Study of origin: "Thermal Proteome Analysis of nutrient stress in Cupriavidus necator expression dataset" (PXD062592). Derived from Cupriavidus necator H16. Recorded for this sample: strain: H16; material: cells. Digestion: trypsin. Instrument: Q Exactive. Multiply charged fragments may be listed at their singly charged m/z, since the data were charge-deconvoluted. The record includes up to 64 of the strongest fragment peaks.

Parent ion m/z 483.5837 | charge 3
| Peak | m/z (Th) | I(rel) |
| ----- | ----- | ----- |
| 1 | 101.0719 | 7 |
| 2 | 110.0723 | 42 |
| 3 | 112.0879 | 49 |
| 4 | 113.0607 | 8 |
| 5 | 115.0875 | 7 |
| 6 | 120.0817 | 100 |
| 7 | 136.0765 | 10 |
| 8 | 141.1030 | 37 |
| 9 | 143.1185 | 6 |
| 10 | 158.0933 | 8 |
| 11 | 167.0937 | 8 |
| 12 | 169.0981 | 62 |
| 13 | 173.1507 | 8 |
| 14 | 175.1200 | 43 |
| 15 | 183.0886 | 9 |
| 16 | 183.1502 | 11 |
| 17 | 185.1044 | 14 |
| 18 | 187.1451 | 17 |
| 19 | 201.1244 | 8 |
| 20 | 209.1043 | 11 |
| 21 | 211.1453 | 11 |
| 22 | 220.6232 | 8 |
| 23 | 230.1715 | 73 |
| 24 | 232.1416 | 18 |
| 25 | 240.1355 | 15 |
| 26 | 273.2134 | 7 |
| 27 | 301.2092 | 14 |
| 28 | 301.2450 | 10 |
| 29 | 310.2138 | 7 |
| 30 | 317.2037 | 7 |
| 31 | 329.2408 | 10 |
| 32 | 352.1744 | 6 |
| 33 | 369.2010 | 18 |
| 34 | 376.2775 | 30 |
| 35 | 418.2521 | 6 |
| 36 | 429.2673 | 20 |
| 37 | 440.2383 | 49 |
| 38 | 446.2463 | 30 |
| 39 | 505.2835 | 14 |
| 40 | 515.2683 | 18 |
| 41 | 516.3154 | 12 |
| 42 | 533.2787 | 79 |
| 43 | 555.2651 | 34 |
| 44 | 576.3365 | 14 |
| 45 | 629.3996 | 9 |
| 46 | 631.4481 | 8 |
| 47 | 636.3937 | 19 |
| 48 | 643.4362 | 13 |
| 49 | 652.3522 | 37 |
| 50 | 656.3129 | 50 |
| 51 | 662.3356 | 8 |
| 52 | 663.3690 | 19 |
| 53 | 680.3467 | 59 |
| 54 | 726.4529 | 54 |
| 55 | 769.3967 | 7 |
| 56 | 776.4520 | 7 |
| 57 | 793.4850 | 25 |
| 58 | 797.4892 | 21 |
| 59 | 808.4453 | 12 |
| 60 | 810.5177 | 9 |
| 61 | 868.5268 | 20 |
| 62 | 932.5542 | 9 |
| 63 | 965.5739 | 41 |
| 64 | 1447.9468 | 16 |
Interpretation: (+229.16)-SESFLTDAHGR (confidence 0.99)
PTMs: a TMT 6/10/11-plex tag on the N-terminus
Molecular formula: C59[13C]4H98N17[15N]O21
Intensity explained: 56%
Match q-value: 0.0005
Source protein: Aerobic-type carbon monoxide dehydrogenase homolog, large subunit (coxL1, Q0KEI3)
Protein positions: 290-300
Precursor neutral mass: 1447.729 Da
Order not fixed by the main ion series: none
Identified fragments: imm(H) 110.0723 | imm(R-NH3) 112.0879 | imm(F) 120.0817 | y1-NH3 158.0933 | y1 175.1200 | y3(2+) 185.1044 | int AH 209.1043 | y4(2+) 220.6232 | intact tag 230.1715 | y2 232.1416 | b1 317.2037 | y3-NH3 352.1744 | y3 369.2010 | a2 418.2521 | y4 440.2383 | b2 446.2463 | a3 505.2835 | b3-H2O 515.2683 | b3 533.2787 | y5 555.2651 | a4 652.3522 | y6 656.3129 | b4-H2O 662.3356 | b4 680.3467 | y7 769.3967